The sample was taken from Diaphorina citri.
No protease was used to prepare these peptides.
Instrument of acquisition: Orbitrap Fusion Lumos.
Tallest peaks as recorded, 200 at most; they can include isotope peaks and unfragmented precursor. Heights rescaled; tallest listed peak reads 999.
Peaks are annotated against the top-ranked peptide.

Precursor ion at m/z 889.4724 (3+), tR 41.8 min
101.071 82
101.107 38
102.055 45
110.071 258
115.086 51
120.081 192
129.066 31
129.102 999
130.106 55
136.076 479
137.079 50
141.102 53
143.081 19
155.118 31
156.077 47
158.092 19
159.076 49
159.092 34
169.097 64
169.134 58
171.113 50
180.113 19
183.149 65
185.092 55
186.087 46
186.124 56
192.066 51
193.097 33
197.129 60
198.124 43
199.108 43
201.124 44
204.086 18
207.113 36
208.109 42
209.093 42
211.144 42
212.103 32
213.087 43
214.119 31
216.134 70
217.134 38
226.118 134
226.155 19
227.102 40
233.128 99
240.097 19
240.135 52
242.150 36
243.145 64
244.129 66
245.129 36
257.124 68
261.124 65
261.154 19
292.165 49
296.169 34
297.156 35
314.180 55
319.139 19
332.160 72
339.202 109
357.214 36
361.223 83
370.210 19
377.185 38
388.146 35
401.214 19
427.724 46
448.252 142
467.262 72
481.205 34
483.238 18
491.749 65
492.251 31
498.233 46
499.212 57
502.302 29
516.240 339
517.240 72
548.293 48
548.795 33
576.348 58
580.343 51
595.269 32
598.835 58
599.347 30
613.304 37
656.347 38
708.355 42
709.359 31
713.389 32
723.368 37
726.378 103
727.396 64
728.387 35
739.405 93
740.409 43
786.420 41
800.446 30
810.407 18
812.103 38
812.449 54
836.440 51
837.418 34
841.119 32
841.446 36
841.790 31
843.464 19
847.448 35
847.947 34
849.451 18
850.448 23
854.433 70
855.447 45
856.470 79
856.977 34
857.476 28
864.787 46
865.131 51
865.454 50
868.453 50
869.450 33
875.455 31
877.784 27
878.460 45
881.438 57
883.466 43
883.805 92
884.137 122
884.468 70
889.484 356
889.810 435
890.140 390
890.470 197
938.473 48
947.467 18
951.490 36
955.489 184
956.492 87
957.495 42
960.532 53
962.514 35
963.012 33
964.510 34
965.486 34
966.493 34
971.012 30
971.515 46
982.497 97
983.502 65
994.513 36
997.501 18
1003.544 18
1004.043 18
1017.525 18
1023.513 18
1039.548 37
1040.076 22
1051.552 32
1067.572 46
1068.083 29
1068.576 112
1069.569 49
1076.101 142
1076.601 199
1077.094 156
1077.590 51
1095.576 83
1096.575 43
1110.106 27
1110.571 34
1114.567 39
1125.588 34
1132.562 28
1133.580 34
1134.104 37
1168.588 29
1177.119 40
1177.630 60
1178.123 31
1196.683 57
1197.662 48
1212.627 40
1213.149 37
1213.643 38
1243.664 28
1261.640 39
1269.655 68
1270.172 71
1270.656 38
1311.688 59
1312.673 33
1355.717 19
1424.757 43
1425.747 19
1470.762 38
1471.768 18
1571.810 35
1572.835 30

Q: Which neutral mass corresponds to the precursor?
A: 2665.395 Da, i.e. (m/z − 1.00728) × 3.

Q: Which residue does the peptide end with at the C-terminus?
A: G (glycine).

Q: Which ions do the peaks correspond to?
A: 233.128 [y3], 361.223 [y4], 448.252 [y5], 576.348 [y6], 739.405 [y7], 370.210 [y7^2], 868.453 [y8], 955.489 [y9], 1068.576 [y10], 1196.683 [y11], 598.835 [y11^2], 1311.688 [y12], 656.347 [y12^2], 1424.757 [y13], 786.420 [y14^2], 971.012 [y17^2], 1076.101 [y19^2], 1177.119 [y21^2], 1212.627 [y22^2], 1269.655 [y23^2], 243.145 [b2], 314.180 [b3], 401.214 [b4], 516.240 [b5], 613.304 [b6], 726.378 [b7], 854.433 [b8], 427.724 [b8^2], 982.497 [b9], 491.749 [b9^2], 1095.576 [b10], 548.293 [b10^2], 1355.717 [b12], 1470.762 [b13], 856.470 [b15^2], 964.510 [b17^2], 1110.106 [b19^2], 850.448 [y8-18], 938.473 [y9-17], 1051.552 [y10-17], 962.514 [y17-17^2], 1067.572 [y19-17^2], 1168.588 [y21-17^2], 226.118 [b2-17], 296.169 [b3-18], 297.156 [b3-17], 498.233 [b5-18], 499.212 [b5-17], 708.355 [b7-18], 836.440 [b8-18], 837.418 [b8-17], 965.486 [b9-17], 483.238 [b9-17^2], 101.107 [a1], 883.466 [precursor-18^3], 883.805 [precursor-17^3], 158.092 [NA-28 internal], 159.076 [AS internal], 183.149 [PI-28 internal], 185.092 [DP-28 internal], 186.087 [NA internal], 198.124 [KS-18 internal], 201.124 [LS internal], 211.144 [PI internal], 213.087 [DP internal], 216.134 [KS internal], 242.150 [IQ internal], 244.129 [DK internal], 257.124 [QQ internal], 292.165 [YK internal], 339.202 [PIQ internal], 357.214 [LDK internal], 388.146 [NASD internal], 467.262 [PIQQ internal], 502.302 [QLFL internal], 580.343 [PIQQL internal], 101.071 [imm Q], 102.055 [imm E], 120.081 [imm F], 136.076 [imm Y], 137.079 [imm Y 13C], 492.251 [b9^2 13C], 517.240 [b5 13C], 548.795 [b10^2 13C], 709.359 [b7-18 13C], 740.409 [y7 13C], 856.977 [b15^2 13C], 857.476 [b15^2 13C2], 869.450 [y8 13C], 884.137 [precursor-17^3 13C], 884.468 [precursor-17^3 13C2], 956.492 [y9 13C], 957.495 [y9 13C2], 963.012 [y17-17^2 13C], 966.493 [b9-17 13C], 971.515 [y17^2 13C], 983.502 [b9 13C], 1068.083 [y19-17^2 13C], 1076.601 [y19^2 13C], 1077.094 [y19^2 13C2], 1077.590 [y19^2 13C3], 1096.575 [b10 13C], 1177.630 [y21^2 13C], 1178.123 [y21^2 13C2], 1471.768 [b13 13C]

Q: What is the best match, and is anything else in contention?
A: KNASDPIQQLFLDKLSEYKSKSAG-[Amidated]
Assignment confidence: 0.90